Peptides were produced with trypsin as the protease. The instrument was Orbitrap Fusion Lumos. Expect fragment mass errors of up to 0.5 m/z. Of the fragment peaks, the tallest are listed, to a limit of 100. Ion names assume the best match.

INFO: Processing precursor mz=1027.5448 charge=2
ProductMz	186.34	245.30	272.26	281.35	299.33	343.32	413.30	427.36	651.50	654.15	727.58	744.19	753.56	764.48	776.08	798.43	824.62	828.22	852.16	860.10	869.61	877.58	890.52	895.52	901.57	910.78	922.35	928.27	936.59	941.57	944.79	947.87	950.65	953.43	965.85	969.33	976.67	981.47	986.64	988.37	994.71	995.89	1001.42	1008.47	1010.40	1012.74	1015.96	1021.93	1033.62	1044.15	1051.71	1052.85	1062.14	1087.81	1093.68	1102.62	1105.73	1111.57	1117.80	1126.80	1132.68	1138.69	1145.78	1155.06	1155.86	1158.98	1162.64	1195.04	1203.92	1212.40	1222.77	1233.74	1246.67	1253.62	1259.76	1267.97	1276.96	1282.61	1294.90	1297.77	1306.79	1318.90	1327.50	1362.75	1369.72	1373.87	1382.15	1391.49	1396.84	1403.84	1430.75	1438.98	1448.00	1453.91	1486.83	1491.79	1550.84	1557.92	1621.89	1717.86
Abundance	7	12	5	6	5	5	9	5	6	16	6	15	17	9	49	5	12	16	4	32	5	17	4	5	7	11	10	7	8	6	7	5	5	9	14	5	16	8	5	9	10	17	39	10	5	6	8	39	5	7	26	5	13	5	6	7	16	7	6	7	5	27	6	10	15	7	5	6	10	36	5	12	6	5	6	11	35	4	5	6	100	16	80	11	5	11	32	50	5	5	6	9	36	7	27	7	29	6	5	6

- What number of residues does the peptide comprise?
  Length: 21 residues.

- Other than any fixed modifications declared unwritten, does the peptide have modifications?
  Yes. To be listed: oxidation on M7.

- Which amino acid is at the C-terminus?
  Arginine, R.

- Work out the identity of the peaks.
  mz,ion
272.26,y2
343.32,y3
654.15,y14^2
727.58,y15^2
753.56,y7
776.08,y16^2
824.62,y8
860.10,y18^2
910.78,y19^2
976.67,y10-H2O
994.71,y10
1033.62,y11-H2O
1051.71,y11
1052.85,y11 M+1
1138.69,y12
1306.79,y14
1453.91,y15
1550.84,y16
1621.89,y17

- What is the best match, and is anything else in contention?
  1. FSTPAPM[Oxidation]PASGGLAPTVLAPR - high, 99%

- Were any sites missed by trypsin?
  Missed cleavages: none.